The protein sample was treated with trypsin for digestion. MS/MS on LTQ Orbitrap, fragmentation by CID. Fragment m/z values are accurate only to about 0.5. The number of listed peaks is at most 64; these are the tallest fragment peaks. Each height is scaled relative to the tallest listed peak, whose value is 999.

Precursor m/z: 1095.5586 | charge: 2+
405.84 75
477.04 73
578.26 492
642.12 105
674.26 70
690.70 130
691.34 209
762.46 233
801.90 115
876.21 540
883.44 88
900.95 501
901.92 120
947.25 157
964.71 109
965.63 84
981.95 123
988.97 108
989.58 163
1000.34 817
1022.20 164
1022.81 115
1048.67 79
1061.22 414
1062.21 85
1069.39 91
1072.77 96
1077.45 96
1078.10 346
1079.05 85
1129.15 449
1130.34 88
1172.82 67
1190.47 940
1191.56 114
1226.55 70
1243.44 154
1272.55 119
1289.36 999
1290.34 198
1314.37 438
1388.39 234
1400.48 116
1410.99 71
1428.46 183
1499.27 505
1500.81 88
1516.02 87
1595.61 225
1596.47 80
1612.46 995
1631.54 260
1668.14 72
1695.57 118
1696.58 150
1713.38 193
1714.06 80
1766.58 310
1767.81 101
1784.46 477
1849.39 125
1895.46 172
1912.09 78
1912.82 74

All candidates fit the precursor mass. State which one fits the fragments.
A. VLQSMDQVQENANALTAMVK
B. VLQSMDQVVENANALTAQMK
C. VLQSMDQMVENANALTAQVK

B, which is VLQSMDQVVENANALTAQMK. b and y ions matched: 9 for A, 27 for B and 6 for C.

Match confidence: 0.99
Peak assignments: 1289.36: y12+ | 1612.46: b15+ | 1190.47: y11+ | 1000.34: b9+ | 876.21: y8+ | 1499.27: b14+ | 900.95: b8+ | 578.26: y5+ | 1784.46: b17+ | 1129.15: b10+ | 1314.37: b12+ | 1061.22: y10+ | 1766.58: b17-H2O+ | 1631.54: y15+ | 1388.39: y13+ | 1595.61: b15-NH3+ | 691.34: y6+ | 1290.34: y12+ iso1 | 1713.38: b16+ | 1428.46: b13+ | 989.58: y18++ | 947.25: y9+ | 1243.44: b11+ | 1696.58: b16-NH3+ | 1849.39: y17+ | 901.92: b8+ iso1 | 1695.57: b16-H2O+ | 1400.48: a13+ | 801.90: b7+ | 1191.56: y11+ iso1 | 1130.34: b10+ iso1 | 1062.21: y10+ iso1 | 1596.47: b15-NH3+ iso1 | 405.84: y3+ | 1912.82: b18+ | 477.04: y4+ | 1226.55: b11-NH3+